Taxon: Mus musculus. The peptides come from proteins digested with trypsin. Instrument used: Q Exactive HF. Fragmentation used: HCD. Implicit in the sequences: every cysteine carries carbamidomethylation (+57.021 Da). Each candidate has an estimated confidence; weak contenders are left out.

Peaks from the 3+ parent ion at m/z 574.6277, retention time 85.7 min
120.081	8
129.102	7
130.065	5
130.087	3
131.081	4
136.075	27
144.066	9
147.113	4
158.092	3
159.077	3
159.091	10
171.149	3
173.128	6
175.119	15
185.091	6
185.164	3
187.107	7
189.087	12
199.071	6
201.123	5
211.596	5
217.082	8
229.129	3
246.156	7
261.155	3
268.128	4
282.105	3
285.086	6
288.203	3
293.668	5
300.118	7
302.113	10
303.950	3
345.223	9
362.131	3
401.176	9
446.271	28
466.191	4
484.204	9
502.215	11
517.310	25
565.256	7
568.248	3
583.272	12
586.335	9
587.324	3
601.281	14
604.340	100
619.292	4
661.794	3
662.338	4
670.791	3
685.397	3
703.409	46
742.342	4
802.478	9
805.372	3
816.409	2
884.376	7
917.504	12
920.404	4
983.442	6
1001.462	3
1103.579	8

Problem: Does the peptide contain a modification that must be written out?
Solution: No.

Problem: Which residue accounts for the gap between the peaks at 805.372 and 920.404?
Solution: The residue matching the gap of 115.032 is aspartate (D), residue mass 115.027.

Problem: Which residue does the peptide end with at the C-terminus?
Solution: R, that is, arginine.

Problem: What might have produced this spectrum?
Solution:
1. DTTTTVWDVVSATVAR (high)

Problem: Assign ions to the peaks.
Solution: {"175.12": "y1", "246.16": "y2", "345.22": "y3", "446.27": "y4", "517.31": "y5", "604.34": "y6", "703.41": "y7", "802.48": "y8", "917.50": "y9", "1103.58": "y10", "217.08": "b2", "619.29": "b6", "805.37": "b7", "920.40": "b8", "158.09": "y1-NH3", "229.13": "y2-NH3", "586.34": "y6-H2O", "293.67": "y6-H2O²⁺", "685.40": "y7-H2O", "199.07": "b2-H2O", "300.12": "b3-H2O", "502.22": "b5-H2O", "601.28": "b6-H2O", "1001.46": "b9-H2O", "189.09": "a2", "131.08": "SA-CO internal", "159.08": "SA internal", "173.13": "TV-CO internal", "187.11": "VS internal", "201.12": "TV internal", "302.11": "WD internal", "159.09": "imm. W"}

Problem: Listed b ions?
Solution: b2, b6, b7 and b8.

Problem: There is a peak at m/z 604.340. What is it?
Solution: Identity of m/z 604.340: y6 - the last 6 residues (SATVAR), charge 1+.

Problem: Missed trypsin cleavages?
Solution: No missed sites.

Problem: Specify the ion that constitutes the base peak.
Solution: The peak at m/z 604.340 comes from y6, that is, the last 6 residues (SATVAR), charge 1+.